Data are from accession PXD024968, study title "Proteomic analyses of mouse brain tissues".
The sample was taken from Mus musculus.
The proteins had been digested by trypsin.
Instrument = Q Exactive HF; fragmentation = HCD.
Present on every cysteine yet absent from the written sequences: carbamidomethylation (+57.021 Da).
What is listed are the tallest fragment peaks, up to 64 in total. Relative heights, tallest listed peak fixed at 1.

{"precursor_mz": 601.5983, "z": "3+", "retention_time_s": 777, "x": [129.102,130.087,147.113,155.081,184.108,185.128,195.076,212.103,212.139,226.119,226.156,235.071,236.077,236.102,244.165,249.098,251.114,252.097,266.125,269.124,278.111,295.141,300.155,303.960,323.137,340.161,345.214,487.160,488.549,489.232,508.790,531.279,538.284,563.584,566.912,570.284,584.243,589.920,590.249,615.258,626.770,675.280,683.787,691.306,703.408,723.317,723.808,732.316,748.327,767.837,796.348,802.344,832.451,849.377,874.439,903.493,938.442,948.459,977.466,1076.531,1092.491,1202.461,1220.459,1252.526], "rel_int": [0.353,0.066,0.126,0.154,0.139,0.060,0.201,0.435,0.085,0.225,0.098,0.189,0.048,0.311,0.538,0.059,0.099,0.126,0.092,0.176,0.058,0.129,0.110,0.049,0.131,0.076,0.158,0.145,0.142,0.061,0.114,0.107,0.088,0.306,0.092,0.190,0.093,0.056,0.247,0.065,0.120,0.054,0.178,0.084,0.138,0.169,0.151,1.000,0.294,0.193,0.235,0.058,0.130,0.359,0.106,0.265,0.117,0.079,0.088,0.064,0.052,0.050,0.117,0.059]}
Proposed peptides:
1. NPGAPNCDKTGCGETPK: 99%
Mods: only the fixed ones; Molecular formula: C71H115N23O28S2; Calculated mass: 1801.7723 Da; Taxon: Mus musculus; Order taken from the database: G13-E14
Fragment annotation: 147.113 y1 | 244.165 y2 | 345.214 y3 | 531.279 y5 | 691.306 y6 | 748.327 y7 | 849.377 y8 | 977.466 y9 | 489.232 y9++ | 1092.491 y10 | 1252.526 y11 | 626.770 y11++ | 683.787 y12++ | 732.316 y13++ | 767.837 y14++ | 796.348 y15++ | 563.584 y16+++ | 212.103 b2 | 269.124 b3 | 340.161 b4 | 129.102 y1-H2O | 130.087 y1-NH3 | 226.156 y2-H2O | 675.280 y12-NH3++ | 723.317 y13-H2O++ | 723.808 y13-NH3++ | 195.076 b2-NH3 | 251.114 b3-H2O | 252.097 b3-NH3 | 323.137 b4-NH3 | 184.108 a2 | 155.081 int. PG | 226.119 int. PGA | 487.160 int. PNCD | 615.258 int. PNCDK